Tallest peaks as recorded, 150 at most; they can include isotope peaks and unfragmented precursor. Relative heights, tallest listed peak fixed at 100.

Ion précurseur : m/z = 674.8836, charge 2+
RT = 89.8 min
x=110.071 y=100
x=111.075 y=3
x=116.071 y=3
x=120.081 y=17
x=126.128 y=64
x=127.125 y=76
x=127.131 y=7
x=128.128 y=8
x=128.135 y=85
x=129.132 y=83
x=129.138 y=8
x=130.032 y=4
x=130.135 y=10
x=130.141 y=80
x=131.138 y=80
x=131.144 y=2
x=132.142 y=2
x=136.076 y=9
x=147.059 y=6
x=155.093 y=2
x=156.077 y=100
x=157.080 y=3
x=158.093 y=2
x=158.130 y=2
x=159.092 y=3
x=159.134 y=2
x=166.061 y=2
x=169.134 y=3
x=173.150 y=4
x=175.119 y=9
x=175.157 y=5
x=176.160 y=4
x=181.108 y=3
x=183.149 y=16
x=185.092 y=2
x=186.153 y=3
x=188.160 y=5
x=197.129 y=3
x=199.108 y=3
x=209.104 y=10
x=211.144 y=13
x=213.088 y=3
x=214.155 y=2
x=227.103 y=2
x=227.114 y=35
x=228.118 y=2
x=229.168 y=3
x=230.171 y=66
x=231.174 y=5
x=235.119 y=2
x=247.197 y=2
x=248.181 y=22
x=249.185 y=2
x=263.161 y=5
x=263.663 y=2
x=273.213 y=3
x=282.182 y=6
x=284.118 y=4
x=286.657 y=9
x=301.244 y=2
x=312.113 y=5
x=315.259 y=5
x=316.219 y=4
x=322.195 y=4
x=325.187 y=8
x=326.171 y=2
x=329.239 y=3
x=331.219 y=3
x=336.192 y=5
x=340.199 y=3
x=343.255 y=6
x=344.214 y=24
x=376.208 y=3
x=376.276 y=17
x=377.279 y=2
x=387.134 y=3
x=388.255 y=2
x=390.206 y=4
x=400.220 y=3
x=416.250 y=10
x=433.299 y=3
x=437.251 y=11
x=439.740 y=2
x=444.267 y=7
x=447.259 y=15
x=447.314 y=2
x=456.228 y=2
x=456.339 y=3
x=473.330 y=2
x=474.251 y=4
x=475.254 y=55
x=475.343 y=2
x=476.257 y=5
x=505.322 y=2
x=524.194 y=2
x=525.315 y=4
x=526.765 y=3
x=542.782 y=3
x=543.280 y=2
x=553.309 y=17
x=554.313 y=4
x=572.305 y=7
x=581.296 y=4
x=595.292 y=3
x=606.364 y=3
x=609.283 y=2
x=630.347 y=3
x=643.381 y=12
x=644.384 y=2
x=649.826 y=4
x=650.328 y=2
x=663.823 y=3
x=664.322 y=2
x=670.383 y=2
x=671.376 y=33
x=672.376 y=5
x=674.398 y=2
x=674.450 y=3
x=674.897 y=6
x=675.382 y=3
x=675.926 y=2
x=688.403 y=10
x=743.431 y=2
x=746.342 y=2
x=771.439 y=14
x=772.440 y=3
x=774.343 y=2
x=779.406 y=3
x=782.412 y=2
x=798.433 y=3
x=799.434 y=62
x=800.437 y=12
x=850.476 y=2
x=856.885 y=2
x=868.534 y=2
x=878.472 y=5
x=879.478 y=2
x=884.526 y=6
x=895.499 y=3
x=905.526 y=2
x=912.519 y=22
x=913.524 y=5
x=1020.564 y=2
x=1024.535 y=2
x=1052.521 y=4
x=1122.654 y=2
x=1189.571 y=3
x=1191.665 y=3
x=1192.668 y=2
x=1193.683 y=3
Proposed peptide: (+229.16)-NMPVQLPLAH
Est. probability: 99%
Other candidates: nothing close
Modified residues: a TMT 6/10/11-plex tag on the N-terminus; Molecular formula: C58[13C]4H102N15[15N]O15S; Theoretical neutral mass: 1347.7536 Da; Precursor mass error: -0.7 ppm; From protein: DNA-directed RNA polymerase III subunit RPC4 (POLR3D, P05423); Position in protein: 175-184; Species: Homo sapiens; Specificity: one end was not made by the enzyme
Ion assignments:
mz,ion
110.07,immonium H
111.08,immonium H isotope
126.13,reporter ion
127.13,reporter ion
127.13,reporter ion
128.13,reporter ion
128.14,reporter ion
129.13,reporter ion
129.14,reporter ion
130.14,reporter ion
130.14,reporter ion
131.14,reporter ion
131.14,reporter ion
132.14,reporter ion isotope
156.08,y(1)
157.08,y(1) isotope
169.13,int. PV-CO
183.15,int. LP-CO
197.13,int. PV
209.10,y(2)-H2O
211.14,int. LP
227.11,y(2)
228.12,y(2) isotope
230.17,cleaved tag
231.17,cleaved tag isotope
282.18,int. PLA
316.22,a(1)
325.19,int. PVQ
340.20,y(3)
344.21,b(1)
437.25,y(4)
447.26,a(2)
456.23,int. MPVQ
475.25,b(2)
476.26,b(2) isotope
572.31,b(3)
643.38,a(4)
644.38,a(4) isotope
671.38,b(4)
672.38,b(4) isotope
771.44,a(5)
772.44,a(5) isotope
782.41,b(5)-NH3
799.43,b(5)
800.44,b(5) isotope
884.53,a(6)
895.50,b(6)-NH3
912.52,b(6)
913.52,b(6) isotope
1122.65,b(8)
1193.68,b(9)

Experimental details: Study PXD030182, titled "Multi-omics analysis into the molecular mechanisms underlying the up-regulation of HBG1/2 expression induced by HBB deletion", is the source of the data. The sample comes from Homo sapiens. Experimental condition: strain: HUDEP2; material: cells; mixed conditions: wild type and HBB knockout. Protein digestion was performed with trypsin. Note that the data were acquired on LTQ Orbitrap with HCD fragmentation.